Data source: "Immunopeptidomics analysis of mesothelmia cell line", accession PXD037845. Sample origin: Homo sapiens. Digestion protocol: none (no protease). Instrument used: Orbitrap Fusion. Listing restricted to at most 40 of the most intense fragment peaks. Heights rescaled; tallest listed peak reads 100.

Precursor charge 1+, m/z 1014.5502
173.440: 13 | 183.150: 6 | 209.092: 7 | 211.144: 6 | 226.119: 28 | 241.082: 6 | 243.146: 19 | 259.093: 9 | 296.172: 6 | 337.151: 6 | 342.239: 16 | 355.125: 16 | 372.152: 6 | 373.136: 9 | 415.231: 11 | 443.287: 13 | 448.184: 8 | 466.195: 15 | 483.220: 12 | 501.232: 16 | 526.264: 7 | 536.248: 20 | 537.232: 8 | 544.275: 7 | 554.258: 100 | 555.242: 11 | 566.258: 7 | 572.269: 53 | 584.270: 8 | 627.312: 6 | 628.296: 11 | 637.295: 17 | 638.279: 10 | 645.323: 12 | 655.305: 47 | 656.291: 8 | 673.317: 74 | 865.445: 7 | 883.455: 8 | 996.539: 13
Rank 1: EENKATPLI (confidence 99%)
Modified residues: none | Calculated monoisotopic mass: 1013.5393 Da | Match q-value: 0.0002 | Protein match: Arf-GAP with coiled-coil, ANK repeat and PH domain-containing protein 2 (ACAP2, Q15057) | Organism: Homo sapiens | Residues the ladder does not order: P7-L8
Fragment assignments:
173.440: 13 <unassigned> | 183.150: 6 <int(PL-CO)> | 209.092: 7 <unassigned> | 211.144: 6 <int(PL)> | 226.119: 28 <unassigned> | 241.082: 6 <unassigned> | 243.146: 19 <int(NK)> | 259.093: 9 <b2> | 296.172: 6 <unassigned> | 337.151: 6 <unassigned> | 342.239: 16 <y3> | 355.125: 16 <unassigned> | 372.152: 6 <unassigned> | 373.136: 9 <b3> | 415.231: 11 <int(NKAT)> | 443.287: 13 <y4> | 448.184: 8 <unassigned> | 466.195: 15 <unassigned> | 483.220: 12 <b4-H2O> | 501.232: 16 <b4> | 526.264: 7 <unassigned> | 536.248: 20 <unassigned> | 537.232: 8 <unassigned> | 544.275: 7 <a5> | 554.258: 100 <b5-H2O> | 555.242: 11 <b5-NH3> | 566.258: 7 <unassigned> | 572.269: 53 <b5> | 584.270: 8 <unassigned> | 627.312: 6 <unassigned> | 628.296: 11 <unassigned> | 637.295: 17 <unassigned> | 638.279: 10 <unassigned> | 645.323: 12 <a6> | 655.305: 47 <b6-H2O> | 656.291: 8 <b6-NH3> | 673.317: 74 <b6> | 865.445: 7 <b8-H2O> | 883.455: 8 <b8> | 996.539: 13 <parent-H2O>